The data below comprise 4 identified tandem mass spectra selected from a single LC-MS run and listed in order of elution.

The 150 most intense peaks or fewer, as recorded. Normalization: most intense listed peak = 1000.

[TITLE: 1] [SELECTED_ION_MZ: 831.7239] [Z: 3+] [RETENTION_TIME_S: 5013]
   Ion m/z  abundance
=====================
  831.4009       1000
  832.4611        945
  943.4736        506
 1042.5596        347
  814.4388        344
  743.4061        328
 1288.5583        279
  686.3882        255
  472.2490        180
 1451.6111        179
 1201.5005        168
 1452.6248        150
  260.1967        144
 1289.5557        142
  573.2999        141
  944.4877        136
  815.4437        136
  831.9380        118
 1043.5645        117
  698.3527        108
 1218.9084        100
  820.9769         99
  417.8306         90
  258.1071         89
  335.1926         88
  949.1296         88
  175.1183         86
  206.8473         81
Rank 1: RVSETLQEVYSSDWDGHEDLK [0.99]
Identified fragments: 943.4736 b8 | 1042.5596 b9 | 814.4388 b7 | 1288.5583 y11 | 686.3882 b6 | 472.2490 b4 | 1451.6111 y12 | 1201.5005 y10 | 1452.6248 y12 iso1 | 260.1967 y2 | 1289.5557 y11 iso1 | 573.2999 b5 | 815.4437 b7 iso1 | 1043.5645 b9 iso1 | 698.3527 y6 | 258.1071 internal QE

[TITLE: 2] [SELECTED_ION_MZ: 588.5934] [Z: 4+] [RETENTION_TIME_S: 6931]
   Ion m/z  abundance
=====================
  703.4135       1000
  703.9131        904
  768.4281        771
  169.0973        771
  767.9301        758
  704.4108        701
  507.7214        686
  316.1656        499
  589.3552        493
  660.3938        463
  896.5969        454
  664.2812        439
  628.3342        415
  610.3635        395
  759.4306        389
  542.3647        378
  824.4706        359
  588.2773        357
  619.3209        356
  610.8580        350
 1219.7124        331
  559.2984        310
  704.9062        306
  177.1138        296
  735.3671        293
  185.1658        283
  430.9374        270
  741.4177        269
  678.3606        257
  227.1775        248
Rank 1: LKPAFFLESVDAHLQIGPLKK [0.90]
Identified fragments: 703.4135 y13++ | 703.9131 y13++ iso1 | 768.4281 y14++ iso1 | 169.0973 internal PA | 767.9301 y14++ | 704.4108 y13++ iso2 | 316.1656 internal PAF | 896.5969 y8 | 610.3635 y11++ | 759.4306 y14-NH3++ | 542.3647 y5 | 824.4706 y15++ | 1219.7124 y11 | 704.9062 y13++ iso3

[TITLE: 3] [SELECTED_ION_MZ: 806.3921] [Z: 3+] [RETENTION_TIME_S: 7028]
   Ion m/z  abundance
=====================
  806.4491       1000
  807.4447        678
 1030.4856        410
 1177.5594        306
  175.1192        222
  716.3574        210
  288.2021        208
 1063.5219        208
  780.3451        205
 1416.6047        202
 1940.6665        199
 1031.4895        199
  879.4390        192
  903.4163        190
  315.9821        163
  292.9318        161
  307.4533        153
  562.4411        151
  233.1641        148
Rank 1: VSIRDDQTDFIFTVTM(+15.99)EDLR [0.90]
Identified fragments: 1030.4856 b9 | 1177.5594 b10 | 175.1192 y1 | 716.3574 y6-CH4SO | 288.2021 y2 | 780.3451 y6 | 1031.4895 b9 iso1 | 879.4390 y7

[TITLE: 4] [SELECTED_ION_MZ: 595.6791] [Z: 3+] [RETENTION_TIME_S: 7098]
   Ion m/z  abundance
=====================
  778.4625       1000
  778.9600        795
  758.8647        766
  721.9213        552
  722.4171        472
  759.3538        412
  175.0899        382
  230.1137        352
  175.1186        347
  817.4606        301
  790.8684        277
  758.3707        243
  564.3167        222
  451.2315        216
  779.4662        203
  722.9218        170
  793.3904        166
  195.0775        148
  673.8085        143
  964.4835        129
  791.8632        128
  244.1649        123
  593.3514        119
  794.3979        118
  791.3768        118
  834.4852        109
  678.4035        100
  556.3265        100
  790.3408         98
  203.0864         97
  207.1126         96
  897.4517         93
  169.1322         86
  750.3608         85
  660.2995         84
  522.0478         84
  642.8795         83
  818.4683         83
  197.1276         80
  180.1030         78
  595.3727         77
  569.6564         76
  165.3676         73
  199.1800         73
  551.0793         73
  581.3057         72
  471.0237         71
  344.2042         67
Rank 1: TQLSAVLLRGEEILSR [0.90]
Identified fragments: 778.4625 y14++ | 778.9600 y14++ iso1 | 721.9213 y13++ | 722.4171 y13++ iso1 | 230.1137 b2 | 175.1186 y1 | 779.4662 y14++ iso2 | 722.9218 y13++ iso2 | 593.3514 y10++ | 678.4035 y12++ | 642.8795 y11++

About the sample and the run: Species of origin: Mus musculus. Digested with trypsin. MS2 spectra: HCD, acquired on Orbitrap Exploris 480.